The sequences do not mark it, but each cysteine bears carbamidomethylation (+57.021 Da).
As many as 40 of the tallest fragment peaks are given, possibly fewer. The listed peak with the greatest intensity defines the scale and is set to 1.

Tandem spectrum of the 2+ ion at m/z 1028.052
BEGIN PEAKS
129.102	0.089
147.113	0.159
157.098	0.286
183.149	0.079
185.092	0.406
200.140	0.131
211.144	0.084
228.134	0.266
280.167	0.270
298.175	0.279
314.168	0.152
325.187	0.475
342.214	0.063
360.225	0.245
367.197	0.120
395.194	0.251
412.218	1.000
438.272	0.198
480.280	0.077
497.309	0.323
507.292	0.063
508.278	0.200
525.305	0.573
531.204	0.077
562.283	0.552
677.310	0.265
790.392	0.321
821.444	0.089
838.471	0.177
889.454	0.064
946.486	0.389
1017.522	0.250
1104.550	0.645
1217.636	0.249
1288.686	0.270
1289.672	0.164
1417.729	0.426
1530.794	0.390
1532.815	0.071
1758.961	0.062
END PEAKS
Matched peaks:
147.113 y1 +K
360.225 y3 +NV
562.283 y5 +SD
677.310 y6 +D
790.392 y7 +L
889.454 y8 +V
946.486 y9 +G
1017.522 y10 +A
1104.550 y11 +S
1217.636 y12 +I
1288.686 y13 +A
1417.729 y14 +E
1530.794 y15 +L
185.092 b2 +SP
298.175 b3 +L
412.218 b4 +N
525.305 b5 +I
838.471 b8 +LEA
129.102 y1-H2O
342.214 y3-H2O
280.167 b3-H2O
395.194 b4-NH3
507.292 b5-H2O
508.278 b5-NH3
821.444 b8-NH3
157.098 a2
497.309 a5
183.149 int(PL-CO)
200.140 int(LN-CO)
211.144 int(PL)
228.134 int(LN)
325.187 int(PLN)
438.272 int(PLNI)
Interpretation: SPLNILEAISAGVLDSDNVK (very high, 99%)
Modifications: none
Elemental formula: C89H151N23O32
Calculated mass: 2054.0895 Da
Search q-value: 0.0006

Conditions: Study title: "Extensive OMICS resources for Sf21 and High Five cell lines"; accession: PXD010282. Species in the dataset: Spodoptera frugiperda and Trichoplusia ni. Protease: trypsin. Peaks come from MaxQuant's processed lists, in which most multiply charged fragments are given as 1+.